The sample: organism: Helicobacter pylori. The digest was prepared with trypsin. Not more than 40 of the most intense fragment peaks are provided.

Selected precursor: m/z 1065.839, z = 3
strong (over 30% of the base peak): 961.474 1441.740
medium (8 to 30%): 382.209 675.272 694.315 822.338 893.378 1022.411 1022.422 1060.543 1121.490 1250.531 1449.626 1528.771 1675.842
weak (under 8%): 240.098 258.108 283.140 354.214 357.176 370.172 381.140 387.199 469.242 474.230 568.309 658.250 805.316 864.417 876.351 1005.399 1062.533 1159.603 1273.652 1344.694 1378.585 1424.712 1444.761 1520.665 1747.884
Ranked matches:
- (cam)-NPENYFAEVEQAAFSPANVVPGIGYSPDR (possible)
- NPE(cam)NYFAEVEQAAFSPANVVPGIGYSPDR (unlikely)
The fragments leave the site open.
Observed mass: 3194.495 Da
Fragment assignments for the first candidate: 240.098 (internal EQ-H2O), 258.108 (internal EQ), 283.140 (internal PAN), 357.176 (internal VEQ), 370.172 (a3), 381.140 (b3-NH3), 382.209 (internal PANV), 387.199 (y3), 474.230 (y4), 658.250 (b5-NH3), 675.272 (b5), 694.315 (y6), 805.316 (b6-NH3), 822.338 (b6), 864.417 (y8), 876.351 (b7-NH3), 893.378 (b7), 961.474 (y9), 1005.399 (b8-NH3), 1022.422 (b8), 1060.543 (y10), 1121.490 (b9), 1159.603 (y11), 1250.531 (b10), 1273.652 (y12), 1344.694 (y13), 1378.585 (b11), 1424.712 (y14-NH3), 1441.740 (y14), 1449.626 (b12), 1520.665 (b13), 1528.771 (y15), 1675.842 (y16)